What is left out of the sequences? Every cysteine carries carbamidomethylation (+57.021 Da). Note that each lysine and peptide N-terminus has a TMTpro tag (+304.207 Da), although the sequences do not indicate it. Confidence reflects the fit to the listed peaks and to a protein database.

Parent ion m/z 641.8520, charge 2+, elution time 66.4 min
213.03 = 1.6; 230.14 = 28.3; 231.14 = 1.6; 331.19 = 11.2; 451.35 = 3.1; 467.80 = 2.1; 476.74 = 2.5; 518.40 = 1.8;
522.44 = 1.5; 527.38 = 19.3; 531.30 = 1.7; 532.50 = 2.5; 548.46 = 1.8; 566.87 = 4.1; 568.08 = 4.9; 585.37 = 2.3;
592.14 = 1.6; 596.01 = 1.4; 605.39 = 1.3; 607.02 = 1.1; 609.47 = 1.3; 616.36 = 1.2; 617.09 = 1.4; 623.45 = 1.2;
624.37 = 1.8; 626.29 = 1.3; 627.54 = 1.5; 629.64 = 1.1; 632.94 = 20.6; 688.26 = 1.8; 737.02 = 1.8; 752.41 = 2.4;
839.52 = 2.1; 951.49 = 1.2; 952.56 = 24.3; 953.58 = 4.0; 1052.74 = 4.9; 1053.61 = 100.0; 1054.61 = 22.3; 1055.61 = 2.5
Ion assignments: 230.14 (y2 +PN) | 331.19 (y3 +T) | 752.41 (b4) | 839.52 (b5 +S) | 952.56 (b6 +L) | 1053.61 (b7 +T) | 632.94 (prec-H2O++) | 953.58 (b6 isotope) | 1054.61 (b7 isotope)
Possible identities: {"SVNFSLTPN": "99%"}
PTMs: only the fixed ones; Formula: C51[13C]7H92N12[15N]2O18; Precursor mass error: +0.4 ppm; Matched intensity: 73%; Protein match: Microtubule-associated protein 1B (MAP1B, P46821); Protein positions: 1276-1284; Order not shown by the fragments: S1-F4, P8-N9

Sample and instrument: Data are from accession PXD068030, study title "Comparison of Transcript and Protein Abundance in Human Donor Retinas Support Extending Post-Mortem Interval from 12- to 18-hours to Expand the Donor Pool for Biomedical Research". Source organism: Homo sapiens. The sample: material: retina (macular punch inferior to fovea); mixed in multiplex: post-mortem interval 12 h and 18 h, 7 donors; fraction: high pH fraction 27% acetonitrile. Enzyme used for proteolysis: trypsin. The measurements used Orbitrap Eclipse as the mass spectrometer and CID for fragmentation. Low-resolution MS/MS; allow 0.5 m/z on fragment masses.